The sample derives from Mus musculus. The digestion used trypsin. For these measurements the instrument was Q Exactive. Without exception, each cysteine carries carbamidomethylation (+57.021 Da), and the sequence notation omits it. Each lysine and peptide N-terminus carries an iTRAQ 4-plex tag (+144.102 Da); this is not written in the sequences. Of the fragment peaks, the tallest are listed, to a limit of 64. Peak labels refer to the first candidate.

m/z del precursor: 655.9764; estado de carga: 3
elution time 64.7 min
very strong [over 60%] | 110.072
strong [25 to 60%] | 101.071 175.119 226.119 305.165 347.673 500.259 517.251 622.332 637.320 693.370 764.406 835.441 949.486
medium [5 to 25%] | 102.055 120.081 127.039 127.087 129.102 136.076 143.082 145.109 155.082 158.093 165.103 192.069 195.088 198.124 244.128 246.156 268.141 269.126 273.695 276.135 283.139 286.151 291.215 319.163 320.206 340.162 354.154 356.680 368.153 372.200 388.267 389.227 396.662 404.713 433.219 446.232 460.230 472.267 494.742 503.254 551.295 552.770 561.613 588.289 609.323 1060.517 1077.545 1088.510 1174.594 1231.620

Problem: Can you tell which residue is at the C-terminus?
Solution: The residue is arginine (R).

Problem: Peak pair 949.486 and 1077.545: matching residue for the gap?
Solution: The residue matching the gap of 128.059 is glutamine (Q), residue mass 128.059.

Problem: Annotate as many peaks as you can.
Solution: 175.119 is y1 +R, 551.295 is y4 +TFQ, 622.332 is y5 +A, 693.370 is y6 +A, 764.406 is y7 +A, 835.441 is y8 +A, 949.486 is y9 +N, 1077.545 is y10 +Q, 1174.594 is y11 +P, 1231.620 is y12 +G, 246.156 is b1 +T, 368.153 is b5²⁺, 396.662 is b6²⁺ +G, 158.093 is y1-NH3, 286.151 is y2-NH3, 433.219 is y3-NH3, 1060.517 is y10-NH3, 372.200 is b3-H3PO4, 500.259 is b4-H3PO4, 637.320 is b5-H3PO4, 319.163 is b5-H3PO4²⁺, 347.673 is b6-H3PO4²⁺, 460.230 is b8-H3PO4²⁺, 517.251 is b9-H3PO4²⁺, 552.770 is b10-H3PO4²⁺, 588.289 is b11-H3PO4²⁺, 127.087 is int(GP-CO), 143.082 is int(AA), 155.082 is int(GP), 195.088 is int(HG), 198.124 is int(PQ-CO), 226.119 is int(PQ), 244.128 is int(AAT), 276.135 is int(FQ), 283.139 is int(GPQ), 340.162 is int(PQN), 101.071 is imm Q, 110.072 is imm H, 120.081 is imm F, 145.109 is whole tag

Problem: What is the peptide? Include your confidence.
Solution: TGS(ph)QHGPQNAAAATFQR - 90%; T(ph)GSQHGPQNAAAATFQR - 10%

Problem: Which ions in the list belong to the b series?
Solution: b1, b5 and b6.